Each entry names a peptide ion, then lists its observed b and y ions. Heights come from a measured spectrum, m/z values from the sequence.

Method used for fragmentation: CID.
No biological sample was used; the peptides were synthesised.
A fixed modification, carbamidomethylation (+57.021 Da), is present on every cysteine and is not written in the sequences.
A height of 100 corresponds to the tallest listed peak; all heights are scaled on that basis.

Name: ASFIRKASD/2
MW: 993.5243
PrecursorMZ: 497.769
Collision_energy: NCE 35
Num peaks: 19
159.08 6 b2
221.08 13 y2
288.17 15 b5(2+)
292.11 3 y3
306.14 5 b3
345.20 6 y6(2+)
352.22 13 b6(2+)
387.73 36 b7(2+)
419.23 100 b4
420.21 15 y4
431.25 22 b8(2+)
462.25 75 y8(2+)
575.33 15 b5
576.31 33 y5
689.39 32 y6
703.42 42 b6
774.46 23 b7
836.46 22 y7
923.49 3 y8

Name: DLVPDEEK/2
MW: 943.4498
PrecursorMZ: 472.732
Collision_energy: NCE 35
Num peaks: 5
229.12 34 b2
328.19 46 b3
358.68 3 y6(2+)
617.28 100 y5
716.35 29 y6

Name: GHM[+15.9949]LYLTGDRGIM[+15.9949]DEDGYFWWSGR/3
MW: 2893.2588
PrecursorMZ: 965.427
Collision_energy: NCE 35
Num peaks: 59
319.17 2 y3
342.12 6 b3
346.17 1 y5(2+)
416.70 4 b7(2+)
419.70 2 y6(2+)
445.22 2 b8(2+)
455.21 4 b4
501.24 3 y7(2+)
502.73 2 b9(2+)
505.25 8 y4
529.75 2 y8(2+)
580.78 3 b10(2+)
587.26 3 y9(2+)
609.29 4 b11(2+)
618.27 6 b5
651.78 4 y10(2+)
665.83 7 b12(2+)
691.33 9 y5
709.29 6 y11(2+)
731.35 13 b6
739.35 7 b13(2+)
782.81 6 y12(2+)
796.86 11 b14(2+)
832.40 10 b7
838.40 13 y6
839.35 6 y13(2+)
861.38 11 b15(2+)
867.86 3 y14(2+)
889.42 6 b8
918.90 16 b16(2+)
945.92 27 y15(2+)
947.41 100 b17(2+)
1001.46 7 y7
1003.43 5 y16(2+)
1004.45 4 b9
1028.94 5 b18(2+)
1031.94 20 y17(2+)
1058.48 23 y8
1082.46 34 y18(2+)
1102.47 21 b19(2+)
1139.01 29 y19(2+)
1160.55 5 b10
1173.51 9 y9
1195.51 15 b20(2+)
1217.57 3 b11
1220.54 42 y20(2+)
1277.08 50 y21(2+)
1288.55 8 b21(2+)
1302.55 15 y10
1330.66 5 b12
1332.07 5 b22(2+)
1350.60 69 y22(2+)
1360.58 3 b23(2+)
1417.58 4 y11
1419.13 2 y23(2+)
1477.69 2 b13
1564.62 4 y12
1592.72 1 b14
1734.72 2 y14

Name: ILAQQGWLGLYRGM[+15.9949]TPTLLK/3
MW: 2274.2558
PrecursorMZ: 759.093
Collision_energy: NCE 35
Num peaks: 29
227.18 3 b2
298.21 2 b3
426.27 3 b4
516.80 3 y9(2+)
554.33 6 b5
571.38 2 y5
598.33 7 y10(2+)
611.35 3 b6
654.87 9 y11(2+)
672.43 5 y6
683.38 36 y12(2+)
700.40 4 b12(2+)
728.91 2 b13(2+)
739.92 22 y13(2+)
797.43 2 b7
832.96 11 y14(2+)
861.47 58 y15(2+)
876.49 2 y8
901.47 1 b16(2+)
910.51 3 b8
925.50 50 y16(2+)
967.54 2 b9
989.53 26 y17(2+)
1008.54 3 b18(2+)
1025.05 100 y18(2+)
1032.59 1 y9
1065.08 1 b19(2+)
1080.62 1 b10
1081.59 8 y19(2+)

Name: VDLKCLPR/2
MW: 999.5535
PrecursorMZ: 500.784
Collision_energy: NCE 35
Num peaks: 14
175.12 1 y1
215.10 2 b2
272.17 4 y2
328.19 2 b3
337.19 7 y5(2+)
385.26 7 y3
393.74 100 y6(2+)
451.25 14 y7(2+)
456.28 3 b4
545.29 40 y4
616.31 2 b5
673.38 11 y5
729.40 2 b6
786.47 4 y6

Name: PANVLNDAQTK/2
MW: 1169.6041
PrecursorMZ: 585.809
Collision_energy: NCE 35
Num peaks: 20
169.10 3 b2
248.16 6 y2
283.14 29 b3
376.22 5 y3
382.21 29 b4
447.26 27 y4
495.29 17 b5
501.76 6 y9(2+)
537.28 2 y10(2+)
562.28 14 y5
609.34 4 b6
676.33 60 y6
724.36 17 b7
789.41 100 y7
795.40 3 b8
888.48 19 y8
923.46 5 b9
1002.52 39 y9
1024.51 9 b10
1073.56 9 y10

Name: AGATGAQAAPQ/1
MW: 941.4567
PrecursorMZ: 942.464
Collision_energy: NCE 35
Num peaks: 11
429.21 3 b6
514.26 7 y5
557.27 5 b7
585.30 1 y6
628.30 11 b8
642.32 4 y7
699.34 100 b9
743.37 3 y8
796.39 19 b10
814.41 5 y9
871.43 2 y10

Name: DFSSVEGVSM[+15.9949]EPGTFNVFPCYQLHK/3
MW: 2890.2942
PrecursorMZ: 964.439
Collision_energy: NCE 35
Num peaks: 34
473.23 21 y7(2+)
525.31 1 y4
536.24 2 b5
546.77 16 y8(2+)
596.30 2 y9(2+)
653.32 3 y10(2+)
665.28 5 b6
688.38 2 y5
722.30 3 b7
726.86 6 y11(2+)
805.89 1 y13(2+)
821.37 12 b8
848.41 6 y6
854.42 42 y14(2+)
908.40 4 b9
918.94 19 y15(2+)
945.46 19 y7
992.46 16 y16(2+)
1035.97 100 y17(2+)
1055.44 3 b10
1085.51 14 y18(2+)
1092.53 6 y8
1114.02 70 y19(2+)
1178.54 68 y20(2+)
1184.48 8 b11
1228.07 12 y21(2+)
1271.59 10 y22(2+)
1305.64 2 y10
1315.11 9 y23(2+)
1373.10 1 b24(2+)
1439.60 1 b14
1586.67 1 b15
1799.78 3 b17
1946.85 3 b18